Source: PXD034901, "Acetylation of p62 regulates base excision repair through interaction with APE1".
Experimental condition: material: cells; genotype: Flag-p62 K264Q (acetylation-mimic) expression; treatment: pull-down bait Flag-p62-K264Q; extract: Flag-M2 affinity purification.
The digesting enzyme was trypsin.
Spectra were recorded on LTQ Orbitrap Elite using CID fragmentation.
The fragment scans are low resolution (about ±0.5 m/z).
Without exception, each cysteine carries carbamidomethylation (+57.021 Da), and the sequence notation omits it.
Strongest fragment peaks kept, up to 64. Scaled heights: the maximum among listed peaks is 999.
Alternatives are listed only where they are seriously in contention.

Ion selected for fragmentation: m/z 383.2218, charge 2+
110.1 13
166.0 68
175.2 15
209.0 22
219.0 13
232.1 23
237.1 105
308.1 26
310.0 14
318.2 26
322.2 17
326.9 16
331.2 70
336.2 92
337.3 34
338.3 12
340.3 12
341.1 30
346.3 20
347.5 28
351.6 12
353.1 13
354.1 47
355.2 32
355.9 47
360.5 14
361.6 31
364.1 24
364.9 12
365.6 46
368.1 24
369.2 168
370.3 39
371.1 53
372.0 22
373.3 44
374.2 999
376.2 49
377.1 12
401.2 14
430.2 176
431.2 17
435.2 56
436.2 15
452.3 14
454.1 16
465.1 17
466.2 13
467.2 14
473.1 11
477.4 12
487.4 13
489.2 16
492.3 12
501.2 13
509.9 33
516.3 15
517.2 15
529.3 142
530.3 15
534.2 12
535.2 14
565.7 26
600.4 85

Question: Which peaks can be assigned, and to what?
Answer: b1 at 166.0 | a2 at 209.0 | y2 at 232.1 | b2 at 237.1 | a3 at 308.1 | b3-H2O at 318.2 | y3 at 331.2 | b3 at 336.2 | precursor-H2O²⁺ at 374.2 | y4 at 430.2 | y4 iso1 at 431.2 | b4 at 435.2 | b4 iso1 at 436.2 | y5 at 529.3 | y5 iso1 at 530.3 | y6 at 600.4

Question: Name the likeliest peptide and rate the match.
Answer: (fo)-HAVVVGR
Est. probability: 0.85
Also possible: anything else, probability 0.15

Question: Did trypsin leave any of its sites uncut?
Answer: It has none.